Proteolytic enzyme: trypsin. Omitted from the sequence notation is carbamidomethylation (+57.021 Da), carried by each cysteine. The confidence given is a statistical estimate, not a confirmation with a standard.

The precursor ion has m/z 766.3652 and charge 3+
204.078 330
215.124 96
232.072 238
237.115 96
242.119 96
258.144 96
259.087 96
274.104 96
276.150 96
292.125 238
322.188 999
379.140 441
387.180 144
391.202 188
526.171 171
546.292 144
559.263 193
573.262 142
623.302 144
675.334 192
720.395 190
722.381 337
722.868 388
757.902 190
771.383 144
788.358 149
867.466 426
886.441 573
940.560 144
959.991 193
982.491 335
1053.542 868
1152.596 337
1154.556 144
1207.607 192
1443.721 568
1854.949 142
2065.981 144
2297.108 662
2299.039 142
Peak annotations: 322.19 y(2)+ +FR | 720.40 y(6)+ | 867.47 y(7)+ +F | 982.49 y(8)+ +D | 1053.54 y(9)+ +A | 1152.60 y(10)+ +V | 1443.72 y(13)+ +PGH | 722.38 y(13)++ | 757.90 y(14)++ +A | 886.44 y(17)++ +GSL | 959.99 y(18)++ +M[Oxidation] | 2065.98 y(19)+ +F | 232.07 b(2)+ +CA | 379.14 b(3)+ +F | 526.17 b(4)+ +M[Oxidation] | 204.08 a(2)+ | 258.14 int(GSL)
Rank 1: CAFM[Oxidation]GSLAPGHVADFLVADFR
Reliability: secure
Modified residues: oxidation on M4 | Theoretical neutral mass: 2296.0769 Da | Precursor mass error: -1.4 ppm | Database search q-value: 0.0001 | Measured neutral mass: 2296.074 Da | Order not shown by the fragments: C1-A2, G5-L7, P9-H11, L16-D19, F20-R21